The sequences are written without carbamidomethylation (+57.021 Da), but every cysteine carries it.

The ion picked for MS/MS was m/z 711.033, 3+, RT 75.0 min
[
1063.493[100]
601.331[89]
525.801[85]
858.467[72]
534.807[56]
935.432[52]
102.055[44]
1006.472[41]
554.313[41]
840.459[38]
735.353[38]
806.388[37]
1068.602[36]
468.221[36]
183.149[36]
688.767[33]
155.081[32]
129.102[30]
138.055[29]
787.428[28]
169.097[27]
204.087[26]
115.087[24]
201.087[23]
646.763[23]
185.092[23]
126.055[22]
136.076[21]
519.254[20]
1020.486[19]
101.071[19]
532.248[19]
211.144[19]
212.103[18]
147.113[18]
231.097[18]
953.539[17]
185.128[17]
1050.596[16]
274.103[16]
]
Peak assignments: y1+ +K at 147.113, y6+ at 601.331, y8+ +SV at 787.428, y9+ +A at 858.467, y11+ +PL at 1068.602, y11++ at 534.807, b8+ at 735.353, b9+ +A at 806.388, b10+ +E at 935.432, b10++ at 468.221, b11+ +A at 1006.472, b12+ +G at 1063.493, b12++ at 532.248, y1-H2O+ at 129.102, y9-H2O+ at 840.459, y10-H2O+ at 953.539, y11-H2O+ at 1050.596, y11-H2O++ at 525.801, y12-H2O++ at 554.313, internal GP at 155.081, internal PA at 169.097, internal PL-CO at 183.149, internal LA at 185.128, internal AE at 201.087, internal PL at 211.144, Q immonium at 101.071, E immonium at 102.055
Proposed peptide: [+43.0058]-QGVHAAGAAEAGPLASVPAQSAK
Assignment confidence: 90%
Elemental formula: C90H147N29O31; Theoretical neutral mass: 2130.0818 Da; Intensity explained: 79%; Bonds covered: 9 of 22; Precursor neutral mass: 2130.077 Da; Residues whose order the peaks leave open: Q1-A8, P13-L14, S16-V17, P18-A22

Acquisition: Sample from Homo sapiens. Sample details: material: cells; strain: 143B.TK- and its rho0 derivative (mixed); method: SILAC labelling, Q Exactive; silac mix: rho0 cells versus parental 143B.TK- cells. Digest: trypsin. Fragmentation = HCD.